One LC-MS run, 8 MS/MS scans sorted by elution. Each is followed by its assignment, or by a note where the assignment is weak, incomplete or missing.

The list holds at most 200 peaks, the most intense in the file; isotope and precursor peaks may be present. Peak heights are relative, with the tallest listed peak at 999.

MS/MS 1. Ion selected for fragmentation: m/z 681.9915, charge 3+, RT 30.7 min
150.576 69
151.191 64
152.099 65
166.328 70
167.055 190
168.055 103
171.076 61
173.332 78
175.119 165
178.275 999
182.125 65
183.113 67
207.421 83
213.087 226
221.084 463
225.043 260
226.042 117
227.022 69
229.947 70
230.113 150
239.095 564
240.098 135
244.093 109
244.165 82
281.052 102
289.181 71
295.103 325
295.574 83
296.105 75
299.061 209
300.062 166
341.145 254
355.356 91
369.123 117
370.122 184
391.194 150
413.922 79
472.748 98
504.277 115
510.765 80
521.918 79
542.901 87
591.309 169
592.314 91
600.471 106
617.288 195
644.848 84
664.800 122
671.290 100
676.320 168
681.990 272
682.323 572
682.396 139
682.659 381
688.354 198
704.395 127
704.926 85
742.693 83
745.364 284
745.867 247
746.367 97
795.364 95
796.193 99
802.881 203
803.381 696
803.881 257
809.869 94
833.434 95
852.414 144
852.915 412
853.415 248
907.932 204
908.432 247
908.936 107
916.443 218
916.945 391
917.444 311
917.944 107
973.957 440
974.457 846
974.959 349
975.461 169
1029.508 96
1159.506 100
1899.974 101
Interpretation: PDQVDDREQQELSLSER
Confidence: 0.99
Assignments: 974.457 is y16++ M+1 | 682.323 is parent+++ M+1 | 973.957 is y16++ | 916.945 is y15++ M+1 | 682.659 is parent+++ M+2 | 974.959 is y16++ M+2 | 917.444 is y15++ M+2 | 745.364 is y12++ | 681.990 is parent+++ | 341.145 is b3 | 908.432 is y15-NH3++ M+1 | 745.867 is y12++ M+1 | 213.087 is b2 | 916.443 is y15++ | 907.932 is y15-NH3++ | 802.881 is y13++ | 975.461 is y16++ M+3 | 591.309 is y5 | 676.320 is parent-NH3+++ | 175.119 is y1 | 391.194 is y3 | 852.414 is y14++ | 704.395 is y6 | 504.277 is y4 | 908.936 is y15-NH3++ M+2 | 917.944 is y15++ M+3 | 746.367 is y12++ M+2 | 833.434 is y7 | 592.314 is y5 M+1

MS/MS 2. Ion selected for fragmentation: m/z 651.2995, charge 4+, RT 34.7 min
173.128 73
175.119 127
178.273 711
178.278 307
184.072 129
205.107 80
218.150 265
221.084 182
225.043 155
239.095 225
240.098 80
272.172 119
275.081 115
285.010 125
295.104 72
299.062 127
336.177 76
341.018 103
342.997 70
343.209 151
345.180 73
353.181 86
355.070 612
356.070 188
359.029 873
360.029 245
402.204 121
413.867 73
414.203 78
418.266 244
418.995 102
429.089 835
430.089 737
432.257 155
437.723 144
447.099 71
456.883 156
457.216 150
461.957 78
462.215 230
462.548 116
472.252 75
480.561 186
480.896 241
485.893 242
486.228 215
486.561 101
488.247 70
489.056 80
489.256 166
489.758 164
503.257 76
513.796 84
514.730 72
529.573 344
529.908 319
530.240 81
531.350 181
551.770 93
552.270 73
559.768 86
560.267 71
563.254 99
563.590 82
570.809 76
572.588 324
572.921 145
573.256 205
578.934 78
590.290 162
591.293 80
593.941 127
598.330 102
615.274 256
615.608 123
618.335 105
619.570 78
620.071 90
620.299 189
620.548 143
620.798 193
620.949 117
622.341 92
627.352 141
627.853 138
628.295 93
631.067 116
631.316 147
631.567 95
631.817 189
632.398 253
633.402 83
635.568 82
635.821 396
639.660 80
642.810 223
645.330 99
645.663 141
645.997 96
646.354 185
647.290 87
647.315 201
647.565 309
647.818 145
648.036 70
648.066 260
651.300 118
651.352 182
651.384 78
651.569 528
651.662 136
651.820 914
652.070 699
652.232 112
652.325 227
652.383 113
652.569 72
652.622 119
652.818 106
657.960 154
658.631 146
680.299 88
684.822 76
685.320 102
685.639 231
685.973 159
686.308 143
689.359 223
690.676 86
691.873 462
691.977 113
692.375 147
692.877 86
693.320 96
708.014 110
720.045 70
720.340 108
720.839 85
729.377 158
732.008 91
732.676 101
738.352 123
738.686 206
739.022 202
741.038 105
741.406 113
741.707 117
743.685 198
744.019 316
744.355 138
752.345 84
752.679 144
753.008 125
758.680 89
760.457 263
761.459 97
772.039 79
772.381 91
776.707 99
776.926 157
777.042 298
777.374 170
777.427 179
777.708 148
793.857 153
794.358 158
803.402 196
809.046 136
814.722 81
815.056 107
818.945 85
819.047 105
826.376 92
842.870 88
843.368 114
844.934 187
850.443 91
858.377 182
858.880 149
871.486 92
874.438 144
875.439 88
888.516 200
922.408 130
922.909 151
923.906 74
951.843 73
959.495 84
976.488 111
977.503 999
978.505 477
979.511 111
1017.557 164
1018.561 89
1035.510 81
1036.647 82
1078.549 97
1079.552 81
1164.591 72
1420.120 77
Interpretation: C[+57.0215]NVC[+57.0215]DH[+15.9949]TM[+15.9949]AVEIDRGVIQEPAR
Confidence: 0.40
Assignments: 977.503 is y17++ | 691.873 is y12++ | 744.019 is y19+++ M+1 | 743.685 is y19+++ | 777.427 is y14++ M+1 | 776.926 is y14++ | 343.209 is y3 | 692.375 is y12++ M+1 | 627.352 is y11++ | 627.853 is y11++ M+1 | 744.355 is y19+++ M+2 | 175.119 is y1 | 651.300 is parent++++ | 275.081 is b2 | 741.406 is y13++ | 815.056 is y21+++ M+1 | 776.707 is y20+++ | 850.443 is y15++ | 692.877 is y12++ M+2 | 814.722 is y21+++ | 570.809 is y10++ | 472.252 is y4

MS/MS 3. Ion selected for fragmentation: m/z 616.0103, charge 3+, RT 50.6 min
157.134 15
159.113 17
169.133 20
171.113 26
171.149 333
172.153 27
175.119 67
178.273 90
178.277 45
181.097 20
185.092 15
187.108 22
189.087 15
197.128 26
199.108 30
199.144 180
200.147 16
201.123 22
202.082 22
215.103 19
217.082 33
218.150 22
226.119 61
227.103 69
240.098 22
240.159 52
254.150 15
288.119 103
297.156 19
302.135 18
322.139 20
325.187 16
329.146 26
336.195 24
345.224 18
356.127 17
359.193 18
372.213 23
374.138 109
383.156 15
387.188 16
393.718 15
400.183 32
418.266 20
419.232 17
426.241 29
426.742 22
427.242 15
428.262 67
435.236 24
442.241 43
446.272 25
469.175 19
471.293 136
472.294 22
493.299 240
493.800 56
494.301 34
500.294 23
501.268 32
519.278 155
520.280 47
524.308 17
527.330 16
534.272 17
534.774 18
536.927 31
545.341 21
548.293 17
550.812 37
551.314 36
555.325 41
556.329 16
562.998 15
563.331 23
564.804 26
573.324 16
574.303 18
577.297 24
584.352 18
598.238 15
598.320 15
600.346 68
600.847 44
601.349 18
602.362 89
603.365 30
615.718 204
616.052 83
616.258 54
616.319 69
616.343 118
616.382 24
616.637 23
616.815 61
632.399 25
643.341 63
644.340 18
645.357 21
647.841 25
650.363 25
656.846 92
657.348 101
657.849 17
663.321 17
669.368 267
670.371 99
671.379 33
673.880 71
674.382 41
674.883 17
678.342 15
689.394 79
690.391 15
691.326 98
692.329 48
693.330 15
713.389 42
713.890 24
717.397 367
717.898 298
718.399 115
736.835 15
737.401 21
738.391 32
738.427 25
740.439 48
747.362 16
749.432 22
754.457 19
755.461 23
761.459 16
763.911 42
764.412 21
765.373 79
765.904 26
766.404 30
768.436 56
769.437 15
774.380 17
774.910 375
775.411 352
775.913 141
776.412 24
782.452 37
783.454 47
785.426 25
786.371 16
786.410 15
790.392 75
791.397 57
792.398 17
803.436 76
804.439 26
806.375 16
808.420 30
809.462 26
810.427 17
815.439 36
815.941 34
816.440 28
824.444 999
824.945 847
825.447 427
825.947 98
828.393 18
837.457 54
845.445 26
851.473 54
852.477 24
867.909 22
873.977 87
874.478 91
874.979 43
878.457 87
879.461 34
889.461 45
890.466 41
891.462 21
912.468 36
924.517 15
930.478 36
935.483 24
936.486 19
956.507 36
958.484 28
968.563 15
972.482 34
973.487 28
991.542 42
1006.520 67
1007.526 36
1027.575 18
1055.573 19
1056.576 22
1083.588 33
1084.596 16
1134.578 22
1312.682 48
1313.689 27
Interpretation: VVVDSFVDAQK[+42.0106]VSVRR
Confidence: 0.80
Assignments: 824.444 is y14++ | 824.945 is y14++ M+1 | 825.447 is y14++ M+2 | 774.910 is y13++ | 717.397 is y12++ | 775.411 is y13++ M+1 | 171.149 is a2 | 717.898 is y12++ M+1 | 493.299 is y8++ | 199.144 is b2 | 775.913 is y13++ M+2 | 718.399 is y12++ M+2 | 657.348 is b12-NH3++ M+1 | 825.947 is y14++ M+3 | 656.846 is b12-NH3++ | 874.478 is y15++ M+1 | 873.977 is y15++ | 673.880 is y11++ | 600.346 is y10++ | 175.119 is y1 | 493.800 is y8++ M+1 | 1312.682 is b12-NH3 | 600.847 is y10++ M+1 | 874.979 is y15++ M+2 | 674.382 is y11++ M+1 | 550.812 is y9++ | 551.314 is y9++ M+1 | 815.439 is y14-H2O++ | 494.301 is y8++ M+2 | 815.941 is y14-H2O++ M+1 | 1083.588 is y9-NH3 | 766.404 is y13-NH3++ | 816.440 is y14-H2O++ M+2 | 172.153 is a2 M+1 | 1313.689 is b12-NH3 M+1 | 765.904 is y13-H2O++ | 776.412 is y13++ M+3 | 500.294 is y4-NH3 | 187.108 is int VS | 215.103 is int VD | 302.135 is int VDS | 601.349 is y10++ M+2 | 674.883 is y11++ M+2 | 657.849 is b12-NH3++ M+2 | 159.113 is int VS-CO | 1084.596 is y9-NH3 M+1 | 200.147 is b2 M+1 | 968.563 is y8-NH3

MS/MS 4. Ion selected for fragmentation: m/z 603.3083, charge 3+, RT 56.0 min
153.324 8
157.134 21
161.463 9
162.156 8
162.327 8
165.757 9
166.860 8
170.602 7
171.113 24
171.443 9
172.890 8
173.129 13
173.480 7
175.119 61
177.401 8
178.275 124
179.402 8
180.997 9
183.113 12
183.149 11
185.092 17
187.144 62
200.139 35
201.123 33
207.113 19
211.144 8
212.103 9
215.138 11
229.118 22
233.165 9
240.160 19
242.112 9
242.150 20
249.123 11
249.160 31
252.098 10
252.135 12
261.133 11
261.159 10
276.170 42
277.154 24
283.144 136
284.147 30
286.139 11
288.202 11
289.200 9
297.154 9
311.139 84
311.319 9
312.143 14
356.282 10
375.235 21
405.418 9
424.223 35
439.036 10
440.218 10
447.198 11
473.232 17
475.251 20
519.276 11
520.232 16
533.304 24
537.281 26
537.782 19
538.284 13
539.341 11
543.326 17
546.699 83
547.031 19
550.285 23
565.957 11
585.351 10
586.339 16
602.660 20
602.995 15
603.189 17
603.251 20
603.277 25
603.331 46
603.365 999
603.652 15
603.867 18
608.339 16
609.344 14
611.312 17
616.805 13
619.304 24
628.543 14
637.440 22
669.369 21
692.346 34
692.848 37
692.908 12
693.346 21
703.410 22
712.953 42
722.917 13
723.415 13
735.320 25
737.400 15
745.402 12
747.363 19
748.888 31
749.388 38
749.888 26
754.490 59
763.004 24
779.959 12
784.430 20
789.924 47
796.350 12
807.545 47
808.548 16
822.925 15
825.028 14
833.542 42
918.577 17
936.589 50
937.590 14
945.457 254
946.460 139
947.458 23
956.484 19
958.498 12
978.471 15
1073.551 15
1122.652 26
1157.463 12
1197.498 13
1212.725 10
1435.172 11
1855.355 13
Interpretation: YFLYFKPLSQNC[+57.0215]AR picked at isotope +1
Confidence: 0.98
Assignments: 945.457 is y8 | 946.460 is y8 M+1 | 283.144 is a2 | 311.139 is b2 | 175.119 is y1 | 749.388 is y12++ M+1 | 692.848 is b11-NH3++ | 424.223 is b3 | 692.346 is y11++ | 748.888 is y12++ | 284.147 is a2 M+1 | 537.281 is y9++ | 749.888 is y12++ M+2 | 735.320 is y6 | 947.458 is y8 M+2 | 693.346 is b11-NH3++ M+1 | 537.782 is y9++ M+1 | 473.232 is y8++ | 520.232 is y4 | 1073.551 is y9 | 312.143 is b2 M+1 | 538.284 is y9++ M+2

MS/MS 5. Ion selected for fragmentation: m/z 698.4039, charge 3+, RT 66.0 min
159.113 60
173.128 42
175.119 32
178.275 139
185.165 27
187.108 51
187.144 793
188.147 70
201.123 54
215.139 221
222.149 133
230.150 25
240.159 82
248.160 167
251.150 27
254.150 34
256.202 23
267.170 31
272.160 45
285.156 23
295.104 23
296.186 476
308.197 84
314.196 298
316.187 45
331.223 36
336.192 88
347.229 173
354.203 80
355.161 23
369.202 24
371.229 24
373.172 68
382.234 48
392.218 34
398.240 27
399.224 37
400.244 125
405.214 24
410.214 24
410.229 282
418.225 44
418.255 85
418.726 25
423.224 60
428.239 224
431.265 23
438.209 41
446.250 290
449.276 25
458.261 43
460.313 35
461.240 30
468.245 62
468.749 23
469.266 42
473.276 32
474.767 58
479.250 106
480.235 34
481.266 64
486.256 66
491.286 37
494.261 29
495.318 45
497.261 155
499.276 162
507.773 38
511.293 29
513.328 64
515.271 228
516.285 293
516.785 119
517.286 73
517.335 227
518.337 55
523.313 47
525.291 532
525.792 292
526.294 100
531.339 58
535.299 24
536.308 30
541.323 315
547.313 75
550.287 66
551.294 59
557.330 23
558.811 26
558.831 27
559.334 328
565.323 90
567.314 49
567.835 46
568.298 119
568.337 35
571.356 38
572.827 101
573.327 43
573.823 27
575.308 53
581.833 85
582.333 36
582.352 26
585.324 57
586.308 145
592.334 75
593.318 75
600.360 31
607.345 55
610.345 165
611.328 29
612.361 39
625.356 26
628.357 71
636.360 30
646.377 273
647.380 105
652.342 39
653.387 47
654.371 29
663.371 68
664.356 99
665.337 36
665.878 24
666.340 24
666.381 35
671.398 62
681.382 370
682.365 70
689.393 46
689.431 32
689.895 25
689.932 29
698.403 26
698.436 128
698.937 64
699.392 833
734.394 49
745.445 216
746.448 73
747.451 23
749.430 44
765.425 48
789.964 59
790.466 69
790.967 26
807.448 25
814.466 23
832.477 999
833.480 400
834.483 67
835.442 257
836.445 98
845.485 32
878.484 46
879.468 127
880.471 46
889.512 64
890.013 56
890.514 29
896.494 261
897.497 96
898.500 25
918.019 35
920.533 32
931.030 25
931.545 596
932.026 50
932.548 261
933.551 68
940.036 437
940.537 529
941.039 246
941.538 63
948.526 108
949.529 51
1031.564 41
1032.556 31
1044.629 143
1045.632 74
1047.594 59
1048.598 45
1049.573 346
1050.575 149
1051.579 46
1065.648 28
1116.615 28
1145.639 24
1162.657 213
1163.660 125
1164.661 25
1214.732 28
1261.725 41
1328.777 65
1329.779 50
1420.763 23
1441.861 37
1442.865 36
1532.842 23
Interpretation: TLTAQHLNK[+42.0106]LVSVEGIVTK
Confidence: 0.90
Assignments: 832.477 is y8 | 187.144 is a2 | 931.545 is y9 | 525.291 is b9++ | 940.537 is y17++ M+1 | 940.036 is y17++ | 833.480 is y8 M+1 | 1049.573 is b9 | 516.285 is b9-H2O++ | 525.792 is b9++ M+1 | 646.377 is y6 | 932.548 is y9 M+1 | 941.039 is y17++ M+2 | 517.335 is y5 | 215.139 is b2 | 745.445 is y7 | 1162.657 is b10 | 347.229 is y3 | 248.160 is y2 | 1050.575 is b9 M+1 | 1044.629 is y10 | 222.149 is y4-NH3++ | 879.468 is b8 | 1163.660 is b10 M+1 | 516.785 is b9-H2O++ M+1 | 647.380 is y6 M+1 | 572.827 is b10-H2O++ | 526.294 is b9++ M+2 | 581.833 is b10++ | 1045.632 is y10 M+1 | 746.448 is y7 M+1 | 517.286 is b9-H2O++ M+2 | 188.147 is a2 M+1 | 790.466 is y14++ M+1 | 373.172 is int SVEG | 933.551 is y9 M+2 | 834.483 is y8 M+2 | 1328.777 is y12 | 889.512 is y16++ | 941.538 is y17++ M+3 | 159.113 is int VS-CO | 789.964 is y14++ | 890.013 is y16++ M+1 | 518.337 is y5 M+1 | 201.123 is int VT | 187.108 is int VS | 1329.779 is y12 M+1 | 765.425 is b7 | 880.471 is b8 M+1 | 1051.579 is b9 M+2 | 316.187 is b3 | 573.327 is b10-H2O++ M+1 | 173.128 is int VT-CO | 1031.564 is b9-H2O | 1261.725 is b11 | 438.209 is int TAQH | 652.342 is b6 | 1441.861 is y13 | 399.224 is int VEGI | 582.333 is b10++ M+1 | 1442.865 is y13 M+1 | 666.381 is b12-H2O++ M+1 | 460.313 is y4 | 845.485 is y15-NH3++ | 890.514 is y16++ M+2 | 1214.732 is y11 | 251.150 is int HL | 398.240 is int LNK[+42.0106] | 698.403 is parent+++ | 790.967 is y14++ M+2 | 931.030 is y17-H2O++ | 1164.661 is b10 M+2 | 230.150 is y2-H2O | 371.229 is int GIVT | 535.299 is int HLNK[+42.0106] | 665.878 is b12-H2O++ | 1145.639 is b10-NH3 | 285.156 is int NK[+42.0106] | 814.466 is y8-H2O | 747.451 is y7 M+2

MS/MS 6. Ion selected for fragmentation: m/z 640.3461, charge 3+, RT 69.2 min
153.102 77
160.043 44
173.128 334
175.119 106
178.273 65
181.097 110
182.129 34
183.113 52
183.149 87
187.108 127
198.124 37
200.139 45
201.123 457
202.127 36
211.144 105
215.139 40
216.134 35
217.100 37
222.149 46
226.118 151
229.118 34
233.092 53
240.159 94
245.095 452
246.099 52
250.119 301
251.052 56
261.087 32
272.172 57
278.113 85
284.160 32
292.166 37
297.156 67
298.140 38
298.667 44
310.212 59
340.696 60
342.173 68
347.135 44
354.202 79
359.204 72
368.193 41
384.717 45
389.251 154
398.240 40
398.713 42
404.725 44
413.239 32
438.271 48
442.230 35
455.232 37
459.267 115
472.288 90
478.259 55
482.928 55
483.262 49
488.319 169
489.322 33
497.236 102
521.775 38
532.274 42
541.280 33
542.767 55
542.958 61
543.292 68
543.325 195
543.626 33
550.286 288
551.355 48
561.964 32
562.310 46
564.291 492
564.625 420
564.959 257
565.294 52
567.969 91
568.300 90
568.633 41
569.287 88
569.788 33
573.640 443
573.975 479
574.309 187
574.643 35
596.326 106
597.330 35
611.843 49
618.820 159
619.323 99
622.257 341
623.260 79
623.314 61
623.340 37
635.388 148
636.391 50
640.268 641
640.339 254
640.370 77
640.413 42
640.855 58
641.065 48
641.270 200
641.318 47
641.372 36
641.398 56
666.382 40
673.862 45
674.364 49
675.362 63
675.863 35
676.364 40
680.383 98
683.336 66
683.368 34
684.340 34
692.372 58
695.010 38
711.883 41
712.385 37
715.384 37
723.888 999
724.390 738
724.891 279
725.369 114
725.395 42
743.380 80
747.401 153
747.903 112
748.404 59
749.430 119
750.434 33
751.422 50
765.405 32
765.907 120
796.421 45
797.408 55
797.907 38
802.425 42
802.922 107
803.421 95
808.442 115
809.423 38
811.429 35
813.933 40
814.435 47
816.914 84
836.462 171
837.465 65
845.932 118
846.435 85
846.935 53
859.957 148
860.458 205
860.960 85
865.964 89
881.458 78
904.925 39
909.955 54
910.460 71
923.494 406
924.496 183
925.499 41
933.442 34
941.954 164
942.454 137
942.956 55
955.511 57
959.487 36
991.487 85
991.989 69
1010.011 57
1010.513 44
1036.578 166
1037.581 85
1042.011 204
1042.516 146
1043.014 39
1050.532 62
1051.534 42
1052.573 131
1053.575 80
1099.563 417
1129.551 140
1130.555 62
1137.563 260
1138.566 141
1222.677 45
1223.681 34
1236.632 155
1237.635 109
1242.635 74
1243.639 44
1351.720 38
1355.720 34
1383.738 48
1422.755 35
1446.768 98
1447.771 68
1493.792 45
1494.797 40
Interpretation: LSPQAAEK[+58.0055]LSSNFVTIR
Confidence: 0.75
Assignments: 573.975 is y15+++ M+1 | 201.123 is b2 | 573.640 is y15+++ | 923.494 is y8 | 173.128 is a2 | 860.458 is y15++ M+1 | 574.309 is y15+++ M+2 | 924.496 is y8 M+1 | 836.462 is y7 | 488.319 is y4 | 1036.578 is y9 | 389.251 is y3 | 747.401 is y13++ | 635.388 is y5 | 859.957 is y15++ | 749.430 is y6 | 747.903 is y13++ M+1 | 802.922 is y14-NH3++ | 175.119 is y1 | 497.236 is int PQAAE | 803.421 is y14-NH3++ M+1 | 860.960 is y15++ M+2 | 1037.581 is y9 M+1 | 297.156 is int PQA | 683.336 is int PQAAEK[+58.0055] | 837.465 is y7 M+1 | 748.404 is y13++ M+2 | 183.113 is b2-H2O | 636.391 is y5 M+1 | 611.843 is y10++ | 1493.792 is y13 | 1222.677 is y10 | 802.425 is y14-H2O++ | 368.193 is int PQAA | 711.883 is y12++ | 925.499 is y8 M+2 | 1494.797 is y13 M+1 | 1351.720 is y11 | 712.385 is y12++ M+1 | 202.127 is b2 M+1 | 442.230 is b8++ | 574.643 is y15+++ M+3 | 811.429 is y14++ | 1422.755 is y12 | 1223.681 is y10 M+1 | 684.340 is int PQAAEK[+58.0055] M+1 | 489.322 is y4 M+1 | 750.434 is y6 M+1

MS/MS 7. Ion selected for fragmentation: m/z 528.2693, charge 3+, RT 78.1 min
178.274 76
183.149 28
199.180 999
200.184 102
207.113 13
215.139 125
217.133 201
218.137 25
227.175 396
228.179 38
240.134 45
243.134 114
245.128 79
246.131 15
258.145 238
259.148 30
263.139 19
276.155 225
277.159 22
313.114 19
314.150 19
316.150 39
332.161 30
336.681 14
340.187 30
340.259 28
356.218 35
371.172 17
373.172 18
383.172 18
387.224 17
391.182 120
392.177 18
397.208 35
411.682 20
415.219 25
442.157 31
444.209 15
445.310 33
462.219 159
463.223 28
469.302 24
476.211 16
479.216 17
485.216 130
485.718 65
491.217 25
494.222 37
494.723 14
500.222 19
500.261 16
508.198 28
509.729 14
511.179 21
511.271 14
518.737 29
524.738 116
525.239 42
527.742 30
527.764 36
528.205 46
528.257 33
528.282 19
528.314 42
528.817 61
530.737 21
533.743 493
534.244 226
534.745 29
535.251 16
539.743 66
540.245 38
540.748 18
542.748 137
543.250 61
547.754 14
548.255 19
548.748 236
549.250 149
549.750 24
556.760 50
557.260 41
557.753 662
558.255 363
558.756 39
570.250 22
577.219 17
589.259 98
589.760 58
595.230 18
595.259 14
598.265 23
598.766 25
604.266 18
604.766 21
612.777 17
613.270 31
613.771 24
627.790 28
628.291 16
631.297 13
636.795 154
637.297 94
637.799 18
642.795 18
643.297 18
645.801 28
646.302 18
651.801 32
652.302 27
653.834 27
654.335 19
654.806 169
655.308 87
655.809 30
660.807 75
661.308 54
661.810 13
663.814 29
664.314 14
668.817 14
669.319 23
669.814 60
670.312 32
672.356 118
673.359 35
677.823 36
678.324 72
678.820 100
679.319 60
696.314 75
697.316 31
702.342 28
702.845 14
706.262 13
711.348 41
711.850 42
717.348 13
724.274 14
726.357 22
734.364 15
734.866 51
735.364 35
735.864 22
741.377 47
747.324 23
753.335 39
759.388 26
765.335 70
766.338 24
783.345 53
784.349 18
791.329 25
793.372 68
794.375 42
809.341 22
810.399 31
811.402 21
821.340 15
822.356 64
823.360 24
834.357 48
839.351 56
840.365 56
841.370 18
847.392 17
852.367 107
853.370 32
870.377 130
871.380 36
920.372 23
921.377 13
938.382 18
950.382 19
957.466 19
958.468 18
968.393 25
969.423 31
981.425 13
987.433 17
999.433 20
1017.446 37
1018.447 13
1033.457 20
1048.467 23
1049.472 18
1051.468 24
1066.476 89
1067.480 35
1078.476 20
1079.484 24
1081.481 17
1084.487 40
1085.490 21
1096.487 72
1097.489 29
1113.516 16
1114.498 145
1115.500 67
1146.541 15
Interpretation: unidentified

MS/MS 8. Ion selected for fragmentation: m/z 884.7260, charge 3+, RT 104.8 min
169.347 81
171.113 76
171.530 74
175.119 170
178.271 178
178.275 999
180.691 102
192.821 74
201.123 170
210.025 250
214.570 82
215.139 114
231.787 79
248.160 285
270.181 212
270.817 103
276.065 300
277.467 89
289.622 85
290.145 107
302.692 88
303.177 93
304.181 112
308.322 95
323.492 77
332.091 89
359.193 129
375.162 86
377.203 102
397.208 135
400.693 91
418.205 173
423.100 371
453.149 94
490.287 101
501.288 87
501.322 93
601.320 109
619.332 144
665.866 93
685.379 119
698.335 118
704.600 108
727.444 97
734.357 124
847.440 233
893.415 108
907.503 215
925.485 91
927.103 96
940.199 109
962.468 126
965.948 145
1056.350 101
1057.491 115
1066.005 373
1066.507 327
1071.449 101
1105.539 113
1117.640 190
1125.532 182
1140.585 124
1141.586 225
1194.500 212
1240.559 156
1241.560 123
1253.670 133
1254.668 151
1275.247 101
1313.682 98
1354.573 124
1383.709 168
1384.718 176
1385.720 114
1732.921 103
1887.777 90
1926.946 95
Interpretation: DC[+57.0215]M[+15.9949]VSLIVDNNLDYDLDEIETK plus a sodium ion in place of a proton (+21.982 Da), site not determined
Confidence: 0.90
Assignments: 1066.005 is y18++ | 423.100 is b3 | 1066.507 is y18++ M+1 | 276.065 is b2 | 248.160 is y2 | 847.440 is y7 | 1125.532 is y9 | 1240.559 is y10 | 965.948 is y16++ | 619.332 is y5 | 359.193 is y3-H2O | 962.468 is y8 | 734.357 is y6 | 1241.560 is y10 M+1 | 1057.491 is y18-NH3++ | 601.320 is y5-H2O | 377.203 is y3 | 1071.449 is b9 | 490.287 is y4

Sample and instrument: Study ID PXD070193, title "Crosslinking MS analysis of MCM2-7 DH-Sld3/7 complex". The biological source of the sample is Saccharomyces cerevisiae. Crosslinking mass spectrometry was used to check the 3D organisation of the phosphorylated MCM2-7 double hexamer bound to Sld3-Sld7, especially the flexible Sld3/7 regions, in support of cryo-EM models. A single BS3-crosslinked preparation was digested and fractionated by size exclusion chromatography, and each fraction was analysed by LC-MS/MS, with some fractions injected twice. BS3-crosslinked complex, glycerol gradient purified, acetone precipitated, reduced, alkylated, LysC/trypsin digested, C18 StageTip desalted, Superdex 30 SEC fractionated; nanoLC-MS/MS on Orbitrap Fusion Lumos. Experimental condition: run type: fraction series; material: purified MCM2-7 double hexamer-Sld3/Sld7 protein complex; treatment: BS3 crosslinking; dose: 5 mM BS3; extract: tryptic peptides, size exclusion enriched crosslinked peptides; fraction: SEC fraction 9. The proteins had been digested by trypsin. Instrument: Orbitrap Fusion Lumos.